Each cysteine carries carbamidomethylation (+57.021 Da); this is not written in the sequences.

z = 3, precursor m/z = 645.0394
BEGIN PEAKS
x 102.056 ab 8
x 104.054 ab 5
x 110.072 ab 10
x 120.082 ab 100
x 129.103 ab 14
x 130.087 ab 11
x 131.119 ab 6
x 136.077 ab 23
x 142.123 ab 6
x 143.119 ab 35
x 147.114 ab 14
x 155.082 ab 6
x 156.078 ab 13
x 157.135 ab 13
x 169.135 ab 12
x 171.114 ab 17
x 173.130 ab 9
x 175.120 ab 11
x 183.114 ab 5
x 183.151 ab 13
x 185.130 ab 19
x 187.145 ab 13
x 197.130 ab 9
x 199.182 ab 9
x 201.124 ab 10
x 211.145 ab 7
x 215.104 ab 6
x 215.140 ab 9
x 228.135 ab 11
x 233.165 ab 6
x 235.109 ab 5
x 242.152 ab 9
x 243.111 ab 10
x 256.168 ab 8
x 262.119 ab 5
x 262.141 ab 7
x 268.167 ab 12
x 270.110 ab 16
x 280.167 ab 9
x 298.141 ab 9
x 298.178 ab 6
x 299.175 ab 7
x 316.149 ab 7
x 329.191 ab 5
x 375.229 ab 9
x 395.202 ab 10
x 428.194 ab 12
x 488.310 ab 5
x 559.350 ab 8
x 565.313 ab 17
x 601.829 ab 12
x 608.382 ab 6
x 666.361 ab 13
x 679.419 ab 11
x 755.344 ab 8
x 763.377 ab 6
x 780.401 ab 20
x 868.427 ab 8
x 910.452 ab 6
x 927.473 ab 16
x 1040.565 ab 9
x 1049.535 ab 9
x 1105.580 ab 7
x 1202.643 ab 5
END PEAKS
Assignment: ITPLGLGGLALFNTGLYGR
How sure: 90%
Elemental formula: C90H145N23O24
Backbone bonds with an ion: 8 of 18
From protein: Altered inheritance of mitochondria protein 19, mitochondrial (CAALFM_CR06820WA, A0A1D8PTC9)
Taxon: Candida albicans
Peak annotations: imm. F 120.082; imm. Y 136.077; y7 780.401; y5 565.313; y8 927.473; y6 666.361; a2 187.145; int PLG 268.167; y1 175.120; int GLG 228.135; y3 395.202; b2-H2O 197.130; int GLA 242.152; y9 1040.565; b2 215.140; int GGLA 299.175; y7-NH3 763.377; y8-NH3 910.452
Likely also present: VDTVFGLPGDFNLALLDK [z=3] - y1 147.114; b2 215.104; y2 262.141; y3 375.229; y4 488.310; y5 559.350; y11 1202.643

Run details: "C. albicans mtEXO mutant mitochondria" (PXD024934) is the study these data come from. The sample derives from Candida albicans. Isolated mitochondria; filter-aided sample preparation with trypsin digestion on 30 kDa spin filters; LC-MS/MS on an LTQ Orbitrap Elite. Peptides were produced with trypsin as the protease. Acquisition: HCD on LTQ Orbitrap Elite.